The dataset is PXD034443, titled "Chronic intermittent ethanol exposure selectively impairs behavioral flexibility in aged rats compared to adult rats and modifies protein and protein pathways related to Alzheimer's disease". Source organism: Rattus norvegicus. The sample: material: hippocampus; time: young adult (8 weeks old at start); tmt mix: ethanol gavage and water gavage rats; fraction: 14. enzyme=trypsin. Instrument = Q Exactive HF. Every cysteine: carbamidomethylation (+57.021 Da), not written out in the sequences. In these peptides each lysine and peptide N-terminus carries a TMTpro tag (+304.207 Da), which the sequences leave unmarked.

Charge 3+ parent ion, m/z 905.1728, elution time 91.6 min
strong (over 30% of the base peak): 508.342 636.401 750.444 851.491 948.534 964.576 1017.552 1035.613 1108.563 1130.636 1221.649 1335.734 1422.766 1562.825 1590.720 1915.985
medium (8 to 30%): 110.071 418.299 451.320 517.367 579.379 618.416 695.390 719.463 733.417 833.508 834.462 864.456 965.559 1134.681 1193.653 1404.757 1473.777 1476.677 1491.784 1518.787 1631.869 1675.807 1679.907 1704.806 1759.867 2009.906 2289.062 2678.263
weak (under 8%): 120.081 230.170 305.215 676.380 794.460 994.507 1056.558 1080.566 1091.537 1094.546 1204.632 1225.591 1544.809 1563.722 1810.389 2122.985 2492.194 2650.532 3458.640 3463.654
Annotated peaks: 451.32 (y1); 508.34 (y2); 579.38 (y3); 636.40 (y4); 750.44 (y5); 851.49 (y6); 964.58 (y7); 1035.61 (y8); 1134.68 (y9); 418.30 (b1); 517.37 (b2); 618.42 (b3); 719.46 (b4); 833.51 (b5); 948.53 (b6); 1108.56 (b7); 1221.65 (b8); 733.42 (y5-NH3); 834.46 (y6-NH3); 1091.54 (b7-NH3); 1204.63 (b8-NH3); 1080.57 (a7); 1193.65 (a8); 305.22 (tag ion)
Sequence: LVTTNDCILSSAVALTNGAGK
P(correct): 0.99
PTMs: only the fixed ones
Molecular formula: C104[13C]14H203N27[15N]4O38S
Calculated mass: 2712.4977 Da
Intensity explained: 47%
From protein: Protein phosphatase 1 regulatory subunit 21 (Ppp1r21, F1LYZ8)
Taxon: Rattus norvegicus
Observed mass: 2712.497 Da